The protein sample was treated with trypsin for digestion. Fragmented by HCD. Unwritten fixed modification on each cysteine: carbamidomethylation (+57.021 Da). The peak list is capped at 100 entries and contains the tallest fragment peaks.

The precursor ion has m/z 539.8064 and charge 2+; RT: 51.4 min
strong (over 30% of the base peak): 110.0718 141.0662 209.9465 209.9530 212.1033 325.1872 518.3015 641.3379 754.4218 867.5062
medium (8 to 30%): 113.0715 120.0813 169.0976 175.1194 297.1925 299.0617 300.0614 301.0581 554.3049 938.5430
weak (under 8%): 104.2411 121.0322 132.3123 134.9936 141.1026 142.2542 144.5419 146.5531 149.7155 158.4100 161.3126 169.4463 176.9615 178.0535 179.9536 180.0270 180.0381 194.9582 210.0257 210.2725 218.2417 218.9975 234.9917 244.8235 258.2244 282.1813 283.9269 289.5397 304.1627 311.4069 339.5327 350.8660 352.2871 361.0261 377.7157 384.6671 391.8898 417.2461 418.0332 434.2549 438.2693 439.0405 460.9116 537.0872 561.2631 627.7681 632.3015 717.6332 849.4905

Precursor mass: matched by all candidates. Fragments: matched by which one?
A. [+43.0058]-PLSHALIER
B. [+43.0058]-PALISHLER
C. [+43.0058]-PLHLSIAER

B
b and y ions matched: 5 for A, 14 for B and 4 for C.

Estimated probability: 0.99
Marked peaks:
175.1194 → y1 +R
304.1627 → y2 +E
417.2461 → y3 +L
554.3049 → y4 +H
641.3379 → y5 +S
754.4218 → y6 +I
377.7157 → y6(2+)
867.5062 → y7 +L
434.2549 → y7(2+)
938.5430 → y8 +A
141.0662 → b1 +[+43.0058]-P
212.1033 → b2 +A
325.1872 → b3 +L
438.2693 → b4 +I
849.4905 → y7-H2O
113.0715 → a1
297.1925 → a3
110.0718 → imm(H)